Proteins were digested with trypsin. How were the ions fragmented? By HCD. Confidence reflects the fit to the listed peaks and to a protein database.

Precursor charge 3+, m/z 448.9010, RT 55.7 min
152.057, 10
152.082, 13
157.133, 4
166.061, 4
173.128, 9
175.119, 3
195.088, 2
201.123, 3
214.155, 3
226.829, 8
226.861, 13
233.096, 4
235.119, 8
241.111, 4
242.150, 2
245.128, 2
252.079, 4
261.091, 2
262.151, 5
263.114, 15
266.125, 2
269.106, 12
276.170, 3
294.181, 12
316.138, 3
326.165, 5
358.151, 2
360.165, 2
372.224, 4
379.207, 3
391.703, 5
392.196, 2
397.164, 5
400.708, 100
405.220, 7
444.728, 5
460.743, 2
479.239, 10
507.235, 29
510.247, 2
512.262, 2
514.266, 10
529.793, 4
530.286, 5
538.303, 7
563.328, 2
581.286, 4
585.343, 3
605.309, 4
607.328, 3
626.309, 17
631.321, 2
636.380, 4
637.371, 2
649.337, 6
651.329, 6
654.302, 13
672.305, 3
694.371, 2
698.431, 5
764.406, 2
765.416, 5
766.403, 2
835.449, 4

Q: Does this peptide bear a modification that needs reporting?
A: No, none.

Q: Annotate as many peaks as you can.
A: 294.18 = y2 +FK; 514.27 = y4 +GY; 651.33 = y5 +H; 326.17 = y5²⁺; 764.41 = y6 +L; 835.45 = y7 +A; 607.33 = y10²⁺ +HQI; 405.22 = y10³⁺; 269.11 = b2 +MH; 397.16 = b3 +Q; 510.25 = b4 +I; 581.29 = b5 +A; 694.37 = b6 +L; 444.73 = b8²⁺ +HG; 276.17 = y2-H2O; 530.29 = y9-NH3²⁺; 241.11 = a2

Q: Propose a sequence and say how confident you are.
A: MHQIALHGYFK (0.99)